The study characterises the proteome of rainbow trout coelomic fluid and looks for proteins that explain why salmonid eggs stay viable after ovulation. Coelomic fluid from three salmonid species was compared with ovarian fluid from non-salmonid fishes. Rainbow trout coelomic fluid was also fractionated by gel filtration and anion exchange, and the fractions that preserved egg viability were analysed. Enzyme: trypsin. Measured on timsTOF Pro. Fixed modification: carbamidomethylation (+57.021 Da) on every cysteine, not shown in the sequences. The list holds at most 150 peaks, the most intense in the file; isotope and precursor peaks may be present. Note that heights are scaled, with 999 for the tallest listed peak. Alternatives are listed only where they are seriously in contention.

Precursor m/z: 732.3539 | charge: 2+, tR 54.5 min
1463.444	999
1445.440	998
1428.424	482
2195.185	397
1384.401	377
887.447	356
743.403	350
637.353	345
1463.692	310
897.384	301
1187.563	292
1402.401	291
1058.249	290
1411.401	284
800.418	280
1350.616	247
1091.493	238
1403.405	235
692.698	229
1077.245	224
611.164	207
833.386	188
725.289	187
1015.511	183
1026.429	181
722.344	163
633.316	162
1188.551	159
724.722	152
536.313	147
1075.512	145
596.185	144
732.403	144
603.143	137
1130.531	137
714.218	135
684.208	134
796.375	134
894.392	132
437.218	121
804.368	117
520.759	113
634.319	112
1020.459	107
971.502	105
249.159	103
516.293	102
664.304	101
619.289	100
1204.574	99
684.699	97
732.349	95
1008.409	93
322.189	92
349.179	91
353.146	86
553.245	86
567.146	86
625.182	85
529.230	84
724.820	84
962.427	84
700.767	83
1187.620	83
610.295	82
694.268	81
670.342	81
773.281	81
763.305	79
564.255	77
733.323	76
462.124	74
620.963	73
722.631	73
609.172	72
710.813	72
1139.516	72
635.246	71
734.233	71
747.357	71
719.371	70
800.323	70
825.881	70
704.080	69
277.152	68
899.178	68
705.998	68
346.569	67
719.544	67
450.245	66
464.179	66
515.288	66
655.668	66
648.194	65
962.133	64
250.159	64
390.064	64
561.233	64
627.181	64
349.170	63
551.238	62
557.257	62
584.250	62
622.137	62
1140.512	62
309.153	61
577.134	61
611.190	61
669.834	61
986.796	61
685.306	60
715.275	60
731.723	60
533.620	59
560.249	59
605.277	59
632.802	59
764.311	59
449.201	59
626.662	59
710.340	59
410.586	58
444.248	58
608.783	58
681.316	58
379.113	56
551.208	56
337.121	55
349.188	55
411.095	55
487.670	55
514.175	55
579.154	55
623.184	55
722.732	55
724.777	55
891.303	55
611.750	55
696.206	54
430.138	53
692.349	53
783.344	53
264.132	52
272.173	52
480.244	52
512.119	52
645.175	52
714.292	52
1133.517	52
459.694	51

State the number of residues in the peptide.
Its length is 12 residues.

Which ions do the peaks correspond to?
  249.159 a2+
  277.152 b2+
  449.201 b4+
  536.313 y4+
  557.257 y9-NH3++
  637.353 y5+
  664.304 b6+
  732.349 parent++
  800.418 y6+
  887.447 y7+
  1015.511 y8+
  1130.531 y9+
  1187.563 y10+
  1188.551 b10+
  1350.616 y11+
  1463.692 parent+

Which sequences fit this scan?
LYGDQSYTFIEK
Posterior probability: 99%

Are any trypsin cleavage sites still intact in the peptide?
No site was missed.